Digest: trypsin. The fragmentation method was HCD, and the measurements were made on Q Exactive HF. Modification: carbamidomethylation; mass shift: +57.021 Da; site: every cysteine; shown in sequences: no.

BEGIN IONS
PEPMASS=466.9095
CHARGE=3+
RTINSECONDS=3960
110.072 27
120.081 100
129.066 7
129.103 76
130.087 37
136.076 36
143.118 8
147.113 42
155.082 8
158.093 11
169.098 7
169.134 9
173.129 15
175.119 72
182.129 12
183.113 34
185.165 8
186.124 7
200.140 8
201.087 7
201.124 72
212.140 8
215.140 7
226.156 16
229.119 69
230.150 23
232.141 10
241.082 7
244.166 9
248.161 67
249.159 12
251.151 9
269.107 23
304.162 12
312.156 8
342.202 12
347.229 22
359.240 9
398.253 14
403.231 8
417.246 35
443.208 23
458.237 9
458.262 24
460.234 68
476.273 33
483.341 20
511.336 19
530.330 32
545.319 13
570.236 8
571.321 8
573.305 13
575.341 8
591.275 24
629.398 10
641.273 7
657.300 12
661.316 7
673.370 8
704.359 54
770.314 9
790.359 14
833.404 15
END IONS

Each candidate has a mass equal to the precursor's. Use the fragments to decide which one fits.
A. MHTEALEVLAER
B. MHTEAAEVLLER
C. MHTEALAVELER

MHTEAAEVLLER, listed as B. For the b and y ions, the match counts are 4 for A, 9 for B and 5 for C.

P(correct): 99%
Peak identities: 175.119 (y(1)) | 304.162 (y(2)) | 417.246 (y(3)) | 530.330 (y(4)) | 629.398 (y(5)) | 269.107 (b(2)) | 570.236 (b(5)) | 641.273 (b(6)) | 770.314 (b(7)) | 158.093 (y(1)-NH3) | 110.072 (immonium H)